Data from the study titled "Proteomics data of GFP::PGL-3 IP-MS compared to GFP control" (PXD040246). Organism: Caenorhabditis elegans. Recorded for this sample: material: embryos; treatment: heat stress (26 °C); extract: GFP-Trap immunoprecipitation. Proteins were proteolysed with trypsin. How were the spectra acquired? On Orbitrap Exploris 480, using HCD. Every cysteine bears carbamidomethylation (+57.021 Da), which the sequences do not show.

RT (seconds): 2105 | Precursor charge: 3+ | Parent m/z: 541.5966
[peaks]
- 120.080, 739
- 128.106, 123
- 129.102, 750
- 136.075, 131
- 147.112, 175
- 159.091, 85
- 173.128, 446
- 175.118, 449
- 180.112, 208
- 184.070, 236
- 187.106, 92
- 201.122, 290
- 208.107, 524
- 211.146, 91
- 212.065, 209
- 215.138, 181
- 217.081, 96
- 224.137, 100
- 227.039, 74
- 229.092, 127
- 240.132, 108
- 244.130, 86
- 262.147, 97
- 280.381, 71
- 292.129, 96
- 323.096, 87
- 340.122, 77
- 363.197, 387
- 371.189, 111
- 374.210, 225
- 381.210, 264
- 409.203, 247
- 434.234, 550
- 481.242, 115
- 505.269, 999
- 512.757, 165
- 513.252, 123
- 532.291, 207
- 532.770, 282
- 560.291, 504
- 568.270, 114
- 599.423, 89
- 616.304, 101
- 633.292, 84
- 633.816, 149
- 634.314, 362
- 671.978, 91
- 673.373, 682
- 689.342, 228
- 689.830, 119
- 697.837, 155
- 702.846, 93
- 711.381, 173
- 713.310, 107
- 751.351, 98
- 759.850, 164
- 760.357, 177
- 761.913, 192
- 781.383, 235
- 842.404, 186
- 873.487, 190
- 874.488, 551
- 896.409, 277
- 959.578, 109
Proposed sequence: NNQLEKDFEAATSR
Posterior probability: 0.99
Calculated mass: 1621.7696 Da | Precursor error: -1.0 ppm | Intensity explained: 40% | Backbone bonds with an ion: 11 of 13 | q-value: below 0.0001 | Protein: MAD (Yeast Mitosis arrest DeFicient) related (mdf-1, G5EFM0) | Species: Caenorhabditis elegans
Peak annotations: imm F 120.080; y1 175.118; b2-NH3 212.065; b2 229.092; y5-H2O^2+ 244.130; y2 262.147; b3-NH3 340.122; y3 363.197; int. QLE 371.189; y4 434.234; y5 505.269; y9^2+ 512.757; y10-H2O^2+ 568.270; y6-H2O 616.304; y11^2+ 633.816; y6 634.314; y12-NH3^2+ 689.342; y12^2+ 697.837; y7 781.383; b7 842.404; y8 896.409